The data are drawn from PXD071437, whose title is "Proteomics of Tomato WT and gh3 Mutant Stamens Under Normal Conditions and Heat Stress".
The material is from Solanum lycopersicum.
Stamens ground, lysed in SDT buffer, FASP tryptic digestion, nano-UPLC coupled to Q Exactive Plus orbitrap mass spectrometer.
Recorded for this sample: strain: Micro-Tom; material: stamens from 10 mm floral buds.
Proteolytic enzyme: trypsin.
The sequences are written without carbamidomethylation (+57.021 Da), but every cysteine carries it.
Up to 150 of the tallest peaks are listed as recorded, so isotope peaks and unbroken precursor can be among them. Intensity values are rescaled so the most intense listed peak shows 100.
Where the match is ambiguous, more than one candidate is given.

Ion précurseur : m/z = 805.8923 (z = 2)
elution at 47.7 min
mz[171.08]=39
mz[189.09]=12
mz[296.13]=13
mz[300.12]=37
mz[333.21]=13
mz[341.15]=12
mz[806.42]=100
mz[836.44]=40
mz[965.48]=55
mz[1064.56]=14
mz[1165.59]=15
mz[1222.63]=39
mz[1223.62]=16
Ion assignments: y9 965.48 | y8 836.44 | y12 1222.63 | b2-H2O 171.08 | b3-H2O 300.12 | y12 13C 1223.62 | y11 1165.59 | y10 1064.56 | y3 333.21 | b2 189.09
Potential peptides: {"STEAGTVESSVTESVK": 0.90}
Chemical formula: C65H111N17O30
Theoretical neutral mass: 1609.7683 Da
Error: +1.1 ppm
Matched intensity: 69%
Bonds covered: 7 of 15
Protein match: Adenylyl cyclase (LOC101251903, A0A3Q7H945)
Protein's organism: Solanum lycopersicum
Observed mass: 1609.770 Da
Residues the ladder does not order: S1-T2, E3-A4, S9-E13, S14-K16